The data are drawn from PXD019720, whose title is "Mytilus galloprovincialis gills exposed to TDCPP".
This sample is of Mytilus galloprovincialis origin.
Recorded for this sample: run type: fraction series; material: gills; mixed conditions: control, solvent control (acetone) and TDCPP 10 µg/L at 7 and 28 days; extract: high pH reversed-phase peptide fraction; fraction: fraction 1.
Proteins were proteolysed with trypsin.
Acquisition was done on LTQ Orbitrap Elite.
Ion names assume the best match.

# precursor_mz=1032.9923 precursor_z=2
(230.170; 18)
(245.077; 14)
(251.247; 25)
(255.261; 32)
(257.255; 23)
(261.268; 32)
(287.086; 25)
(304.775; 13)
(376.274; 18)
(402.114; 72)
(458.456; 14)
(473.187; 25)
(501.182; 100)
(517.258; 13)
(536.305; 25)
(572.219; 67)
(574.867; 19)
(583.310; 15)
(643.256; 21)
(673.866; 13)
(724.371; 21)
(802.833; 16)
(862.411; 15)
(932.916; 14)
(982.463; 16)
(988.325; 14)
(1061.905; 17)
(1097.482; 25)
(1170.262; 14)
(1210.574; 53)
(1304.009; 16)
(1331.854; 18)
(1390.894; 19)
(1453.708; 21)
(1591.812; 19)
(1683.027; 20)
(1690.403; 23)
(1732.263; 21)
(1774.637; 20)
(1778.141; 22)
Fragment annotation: 376.274: y1, 536.305: y2, 724.371: y4, 982.463: y7, 1097.482: y8, 1210.574: y9, 287.086: b2, 402.114: b3, 501.182: b4, 572.219: b5, 643.256: b6, 473.187: a4, 245.077: int(ED), 230.170: tag ion
Shortlist:
#1 (ac)-DEDVAAIVIDNGSGMC(cam)K(tmt), low
#2 (ac)-DEDVAALVIDNGSGMC(cam)K(tmt), low
Leucine and isoleucine cannot be told apart here.
Observed mass: 2063.970 Da